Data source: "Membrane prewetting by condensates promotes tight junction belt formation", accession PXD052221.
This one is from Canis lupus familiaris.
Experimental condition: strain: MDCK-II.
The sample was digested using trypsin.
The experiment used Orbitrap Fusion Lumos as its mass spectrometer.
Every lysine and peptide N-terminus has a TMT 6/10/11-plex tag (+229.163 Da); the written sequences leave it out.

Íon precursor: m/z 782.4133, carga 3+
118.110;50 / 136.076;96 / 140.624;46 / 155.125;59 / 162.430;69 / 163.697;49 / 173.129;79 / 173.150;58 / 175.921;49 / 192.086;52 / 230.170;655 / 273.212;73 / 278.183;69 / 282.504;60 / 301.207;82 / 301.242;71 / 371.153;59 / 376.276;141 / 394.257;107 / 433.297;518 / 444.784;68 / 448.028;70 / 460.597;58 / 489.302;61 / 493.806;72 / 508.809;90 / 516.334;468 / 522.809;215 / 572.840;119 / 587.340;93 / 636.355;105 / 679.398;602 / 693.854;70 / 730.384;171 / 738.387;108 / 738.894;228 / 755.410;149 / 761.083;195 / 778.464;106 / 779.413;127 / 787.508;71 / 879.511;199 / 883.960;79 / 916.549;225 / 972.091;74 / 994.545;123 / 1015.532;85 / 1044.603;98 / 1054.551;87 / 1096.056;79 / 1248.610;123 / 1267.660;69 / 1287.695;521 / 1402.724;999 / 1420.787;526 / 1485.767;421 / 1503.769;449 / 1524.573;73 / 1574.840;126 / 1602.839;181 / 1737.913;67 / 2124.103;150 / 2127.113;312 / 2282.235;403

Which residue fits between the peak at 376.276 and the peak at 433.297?
Gap: 57.021 | Match: glycine (G) | Residue mass: 57.021

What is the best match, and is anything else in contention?
AKEEQQDDTVYM[Oxidation]GK (high)

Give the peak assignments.
1402.724 = b8, 230.170 = intact tag, 679.398 = y4-CH4SO, 1287.695 = b7, 433.297 = y2, 516.334 = y3-CH4SO, 1503.769 = b9, 1485.767 = b9-H2O, 916.549 = b4, 522.809 = b5²⁺, 879.511 = y6-CH4SO, 761.083 = p-CH4SO³⁺, 1602.839 = b10, 376.276 = y1, 1574.840 = a10, 994.545 = y7-CH4SO, 394.257 = b3²⁺, 778.464 = y5-CH4SO, 1044.603 = b5, 136.076 = imm. Y, 301.207 = b1, 273.212 = a1, 787.508 = b3

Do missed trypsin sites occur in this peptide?
1, located after K2.

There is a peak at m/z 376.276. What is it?
The signal at m/z 376.276 is annotated y1: the last residue (K), charge 1+.